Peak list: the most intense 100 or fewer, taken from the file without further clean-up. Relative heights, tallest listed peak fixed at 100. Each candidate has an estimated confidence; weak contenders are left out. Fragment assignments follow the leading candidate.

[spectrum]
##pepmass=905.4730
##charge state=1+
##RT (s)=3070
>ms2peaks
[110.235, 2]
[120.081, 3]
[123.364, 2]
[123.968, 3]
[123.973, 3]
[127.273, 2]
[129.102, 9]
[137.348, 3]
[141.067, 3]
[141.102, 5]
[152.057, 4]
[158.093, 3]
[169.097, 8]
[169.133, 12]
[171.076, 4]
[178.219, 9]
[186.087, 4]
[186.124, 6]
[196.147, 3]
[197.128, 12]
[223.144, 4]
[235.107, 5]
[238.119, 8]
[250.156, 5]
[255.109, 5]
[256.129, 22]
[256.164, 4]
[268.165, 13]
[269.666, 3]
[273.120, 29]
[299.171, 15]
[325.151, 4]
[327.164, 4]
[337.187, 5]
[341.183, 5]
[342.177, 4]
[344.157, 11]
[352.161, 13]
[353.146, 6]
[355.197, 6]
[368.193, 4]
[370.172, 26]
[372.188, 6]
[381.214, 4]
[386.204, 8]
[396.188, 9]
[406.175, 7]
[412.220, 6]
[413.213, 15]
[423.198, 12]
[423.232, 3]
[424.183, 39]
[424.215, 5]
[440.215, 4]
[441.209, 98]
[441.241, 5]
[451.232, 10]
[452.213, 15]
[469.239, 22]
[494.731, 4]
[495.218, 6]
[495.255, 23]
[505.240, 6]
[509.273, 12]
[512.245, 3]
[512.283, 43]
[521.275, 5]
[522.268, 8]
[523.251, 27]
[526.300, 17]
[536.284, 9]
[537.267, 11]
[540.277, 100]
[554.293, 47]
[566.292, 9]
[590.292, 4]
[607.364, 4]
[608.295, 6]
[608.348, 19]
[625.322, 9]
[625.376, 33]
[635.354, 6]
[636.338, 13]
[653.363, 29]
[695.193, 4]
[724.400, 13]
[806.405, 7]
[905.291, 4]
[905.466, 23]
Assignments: y8 (806.405), b2 (197.128), b3 (268.165), b4 (355.197), b5 (469.239), b6 (540.277), b7 (653.363), b8 (724.400), y2-H2O (235.107), b4-H2O (337.187), b5-H2O (451.232), b5-NH3 (452.213), b6-H2O (522.268), b6-NH3 (523.251), b7-H2O (635.354), b7-NH3 (636.338), a2 (169.133), a6 (512.283), precursor (905.466), internal-PAS-H2O (238.119), internal-ASN-H2O (255.109), internal-PAS (256.129), internal-AIA (256.164), internal-ASN (273.120), internal-NAI (299.171), internal-ASNA (344.157), internal-PASN (370.172), internal-SNAI (386.204), internal-PASNA (441.209), internal-PASNAI (554.293)
Candidate: VPASNAIAY
Match confidence: 0.99
Elemental formula: C41H64N10O13
Calculated monoisotopic mass: 904.4654 Da
Mass error: +0.3 ppm
Share of listed intensity explained: 60%
Protein's organism: Homo sapiens
Neutral mass: 904.466 Da
Residues whose order the peaks leave open: none

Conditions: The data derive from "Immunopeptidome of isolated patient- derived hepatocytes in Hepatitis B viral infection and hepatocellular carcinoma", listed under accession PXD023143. The sample is from Homo sapiens. Experimental condition: extract: HLA-I bound peptides (immunoprecipitation). Which protease was used? None; the peptides were measured undigested. Measured on Orbitrap Fusion Lumos (HCD).